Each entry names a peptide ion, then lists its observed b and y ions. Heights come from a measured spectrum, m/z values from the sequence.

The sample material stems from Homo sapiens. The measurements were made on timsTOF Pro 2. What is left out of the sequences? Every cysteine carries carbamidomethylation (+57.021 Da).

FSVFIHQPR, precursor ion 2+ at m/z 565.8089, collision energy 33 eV
334.176; 377 [b3]
400.230; 727 [y3]
537.289; 999 [y4]
650.373; 111 [y5]
797.442; 383 [y6]
896.510; 439 [y7]
983.542; 511 [y8]

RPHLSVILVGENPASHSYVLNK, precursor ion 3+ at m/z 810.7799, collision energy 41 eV
374.240; 520 [y3]
402.248; 828 [b7++]
430.735; 751 [y7++]
473.308; 390 [y4]
508.324; 430 [b9++]
536.835; 520 [b10++]
558.296; 999 [y10++]
591.336; 296 [b5]
601.356; 463 [b11++]
636.372; 767 [y5]
658.378; 370 [b12++]
690.405; 321 [b6]
708.349; 840 [y13++]
742.423; 390 [b14++]
803.489; 666 [b7]
860.462; 495 [y7]
897.984; 646 [b17++]
916.573; 536 [b8]
947.495; 378 [y8]
979.516; 430 [b18++]
1015.641; 227 [b9]
1018.532; 268 [y9]
1020.560; 203 [y19++]
1029.050; 406 [b19++]
1072.663; 211 [b10]
1115.584; 284 [y10]
1137.616; 378 [y21++]
1201.705; 203 [b11]
1229.627; 479 [y11]
1415.691; 235 [y13]

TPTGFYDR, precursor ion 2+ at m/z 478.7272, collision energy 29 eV
453.209; 688 [y3]
504.245; 999 [b5]
600.278; 621 [y4]
657.299; 702 [y5]
758.347; 898 [y6]
855.400; 554 [y7]

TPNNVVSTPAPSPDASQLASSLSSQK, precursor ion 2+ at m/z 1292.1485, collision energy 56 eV
362.203; 583 [y3]
427.194; 542 [b4]
449.235; 599 [y4]
526.262; 487 [b5]
562.320; 238 [y5]
625.330; 999 [b6]
649.352; 117 [y6]
712.362; 416 [b7]
736.384; 284 [y7]
807.421; 877 [y8]
813.410; 791 [b8]
910.463; 345 [b9]
981.500; 385 [b10]
1135.595; 188 [y11]
1206.632; 208 [y12]
1602.797; 112 [y16]

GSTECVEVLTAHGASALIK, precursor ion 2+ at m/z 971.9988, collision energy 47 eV
373.281; 622 [y3]
444.318; 958 [y4]
531.350; 679 [y5]
535.182; 401 [b5]
602.387; 753 [y6]
634.250; 778 [b6]
659.409; 393 [y7]
763.293; 565 [b7]
796.468; 688 [y8]
862.361; 590 [b8]
867.505; 868 [y9]
968.552; 737 [y10]
975.445; 385 [b9]
1081.636; 639 [y11]
1180.705; 254 [y12]
1309.747; 999 [y13]
1341.610; 262 [b13]
1408.816; 385 [y14]
1412.647; 549 [b14]
1570.717; 491 [b16]

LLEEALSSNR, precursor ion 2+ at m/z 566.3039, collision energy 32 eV
356.218; 497 [b3]
376.194; 999 [y3]
463.226; 460 [y4]
576.310; 373 [y5]
647.347; 331 [y6]
776.390; 249 [y7]
905.432; 483 [y8]
1018.516; 216 [y9]

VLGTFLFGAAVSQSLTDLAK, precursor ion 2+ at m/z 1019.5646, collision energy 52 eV
213.160; 761 [b2]
270.181; 664 [b3]
371.229; 509 [b4]
518.297; 407 [b5]
547.309; 999 [y5]
631.381; 829 [b6]
660.393; 485 [y6]
747.425; 495 [y7]
778.450; 262 [b7]
835.471; 441 [b8]
875.483; 286 [y8]
962.515; 286 [y9]
1061.584; 233 [y10]
1132.621; 310 [y11]
1203.658; 286 [y12]
1260.679; 824 [y13]
1407.748; 340 [y14]